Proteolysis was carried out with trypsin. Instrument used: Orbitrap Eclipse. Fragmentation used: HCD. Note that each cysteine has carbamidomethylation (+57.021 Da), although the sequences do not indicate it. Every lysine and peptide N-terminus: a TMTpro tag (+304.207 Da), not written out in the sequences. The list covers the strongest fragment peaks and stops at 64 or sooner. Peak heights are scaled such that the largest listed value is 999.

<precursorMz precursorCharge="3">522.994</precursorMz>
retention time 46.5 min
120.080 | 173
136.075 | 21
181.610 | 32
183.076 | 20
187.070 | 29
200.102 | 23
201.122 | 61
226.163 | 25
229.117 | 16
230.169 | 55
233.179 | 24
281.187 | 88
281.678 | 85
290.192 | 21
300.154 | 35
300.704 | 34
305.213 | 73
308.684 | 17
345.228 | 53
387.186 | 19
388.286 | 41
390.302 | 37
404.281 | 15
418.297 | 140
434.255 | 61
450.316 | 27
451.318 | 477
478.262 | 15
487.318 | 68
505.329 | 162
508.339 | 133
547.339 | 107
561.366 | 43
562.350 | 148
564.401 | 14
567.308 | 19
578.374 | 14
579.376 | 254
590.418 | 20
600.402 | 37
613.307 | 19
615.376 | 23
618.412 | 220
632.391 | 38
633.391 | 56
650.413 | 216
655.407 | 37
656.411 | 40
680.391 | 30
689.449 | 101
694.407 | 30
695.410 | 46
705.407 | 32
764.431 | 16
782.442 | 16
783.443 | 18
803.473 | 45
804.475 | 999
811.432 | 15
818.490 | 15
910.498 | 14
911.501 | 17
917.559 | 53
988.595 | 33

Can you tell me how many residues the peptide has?
The peptide has 9 residues.

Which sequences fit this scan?
ISLADIAQK, 99%

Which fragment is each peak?
451.318 y1, 226.163 y1++, 579.376 y2, 290.192 y2++, 650.413 y3, 418.297 b1, 505.329 b2, 618.412 b3, 689.449 b4, 804.475 b5, 917.559 b6, 988.595 b7, 561.366 y2-H2O, 562.350 y2-NH3, 281.678 y2-NH3++, 633.391 y3-NH3, 487.318 b2-H2O, 600.402 b3-H2O, 390.302 a1, 590.418 a3, 187.070 int AD, 200.102 int AQ, 201.122 int SL, 229.117 int DI, 300.154 int LAD, 387.186 int SLAD, 305.213 whole tag

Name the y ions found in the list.
y1, y2 and y3.

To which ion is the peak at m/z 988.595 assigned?
What appears at m/z 988.595 is b7, namely the first 7 residues (ISLADIA), charge 1+.

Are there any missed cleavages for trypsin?
None were missed.